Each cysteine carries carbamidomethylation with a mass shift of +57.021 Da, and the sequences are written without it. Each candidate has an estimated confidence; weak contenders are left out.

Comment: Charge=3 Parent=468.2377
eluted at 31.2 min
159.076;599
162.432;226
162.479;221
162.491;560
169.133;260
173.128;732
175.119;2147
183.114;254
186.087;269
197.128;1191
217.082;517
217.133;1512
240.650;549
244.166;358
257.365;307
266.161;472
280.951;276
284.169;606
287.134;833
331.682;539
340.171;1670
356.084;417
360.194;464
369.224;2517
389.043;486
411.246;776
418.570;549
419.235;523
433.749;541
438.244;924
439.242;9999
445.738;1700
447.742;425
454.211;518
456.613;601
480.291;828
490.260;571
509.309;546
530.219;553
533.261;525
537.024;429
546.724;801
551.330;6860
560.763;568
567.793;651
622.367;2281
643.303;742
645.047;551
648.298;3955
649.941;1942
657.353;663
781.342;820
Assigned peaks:
- VP-CO internal, 169.133
- VP internal, 197.128
- y4^2, 240.650
- y2-H2O, 266.161
- y2, 284.169
- b3-H3PO4, 340.171
- y8^2, 433.749
- b4-H3PO4, 439.242
- y4, 480.291
- y5, 551.330
- y6, 622.367
- b6, 781.342
Proposed peptide: RNS(+79.97)VPFAAPVHK
Certainty: 99%
Chemical formula: C60H96N19O18P; Monoisotopic mass: 1401.6918 Da; Mass error: -0.4 ppm; Share of listed intensity explained: 45%; Bond coverage: 5 of 11; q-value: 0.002; Residues the ladder does not order: R1-V4, P5-F6, P9-V10, H11-K12

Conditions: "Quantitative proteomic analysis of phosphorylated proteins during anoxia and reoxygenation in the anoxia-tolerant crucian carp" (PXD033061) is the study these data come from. The sample was taken from Carassius carassius. Experimental condition: material: brain; extract: phosphopeptides (TiO2 enrichment). The proteins had been digested by trypsin. Instrument | Q Exactive.